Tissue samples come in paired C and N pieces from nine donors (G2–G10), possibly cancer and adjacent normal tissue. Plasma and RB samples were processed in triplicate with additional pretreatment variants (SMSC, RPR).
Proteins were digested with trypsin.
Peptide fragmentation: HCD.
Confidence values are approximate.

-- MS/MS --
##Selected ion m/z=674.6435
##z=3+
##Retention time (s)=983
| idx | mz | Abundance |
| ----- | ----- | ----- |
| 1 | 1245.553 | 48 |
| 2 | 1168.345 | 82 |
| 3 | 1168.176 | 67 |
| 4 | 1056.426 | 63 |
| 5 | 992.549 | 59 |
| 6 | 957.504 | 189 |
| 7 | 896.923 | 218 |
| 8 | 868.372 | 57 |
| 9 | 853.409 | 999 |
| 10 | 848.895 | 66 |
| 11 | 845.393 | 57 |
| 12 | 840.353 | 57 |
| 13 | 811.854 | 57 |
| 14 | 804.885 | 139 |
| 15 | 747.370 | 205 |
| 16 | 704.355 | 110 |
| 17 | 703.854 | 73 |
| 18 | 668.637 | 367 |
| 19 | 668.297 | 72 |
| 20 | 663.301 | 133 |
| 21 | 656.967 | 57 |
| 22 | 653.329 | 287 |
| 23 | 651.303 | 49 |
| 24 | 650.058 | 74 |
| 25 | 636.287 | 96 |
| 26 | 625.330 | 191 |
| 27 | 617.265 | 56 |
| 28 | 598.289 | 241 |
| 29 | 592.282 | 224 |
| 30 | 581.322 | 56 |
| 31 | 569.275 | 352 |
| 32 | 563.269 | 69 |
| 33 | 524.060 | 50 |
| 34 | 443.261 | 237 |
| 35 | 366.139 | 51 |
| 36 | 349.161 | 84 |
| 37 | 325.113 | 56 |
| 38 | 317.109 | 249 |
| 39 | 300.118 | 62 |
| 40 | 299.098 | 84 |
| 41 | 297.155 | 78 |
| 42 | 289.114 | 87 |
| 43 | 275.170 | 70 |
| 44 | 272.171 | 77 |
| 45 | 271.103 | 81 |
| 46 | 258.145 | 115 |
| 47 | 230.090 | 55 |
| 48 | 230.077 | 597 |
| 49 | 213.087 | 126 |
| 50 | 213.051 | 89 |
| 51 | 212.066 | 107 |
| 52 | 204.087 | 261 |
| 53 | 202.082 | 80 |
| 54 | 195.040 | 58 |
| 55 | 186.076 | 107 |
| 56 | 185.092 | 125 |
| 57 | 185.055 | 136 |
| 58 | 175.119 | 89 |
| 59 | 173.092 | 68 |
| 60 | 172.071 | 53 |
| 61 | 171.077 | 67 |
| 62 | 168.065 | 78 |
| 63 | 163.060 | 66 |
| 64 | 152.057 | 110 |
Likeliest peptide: DNSPDSTPNHPSQTTPAQK (confidence 99%)
Monoisotopic mass: 2020.9086 Da; Explained intensity: 63%; Bonds covered: 9 of 18; Observed mass: 2020.909 Da
Ion assignments:
185.092  int(SP)
202.082  a2
212.066  b2-18
213.051  b2-17
213.087  int(PD)
230.077  b2
258.145  y2-17
275.170  y2
289.114  a3
297.155  int(PAQ)
299.098  b3-18
300.118  int(SPD)
317.109  b3
349.161  int(PNH)
443.261  y4
569.275  y16^3
598.289  y17^3
653.329  y12^2
668.637  precursor-18^3
703.854  y13^2
704.355  y13^2 isotope
747.370  y14^2
804.885  y15^2
853.409  y16^2
896.923  y17^2
957.504  y9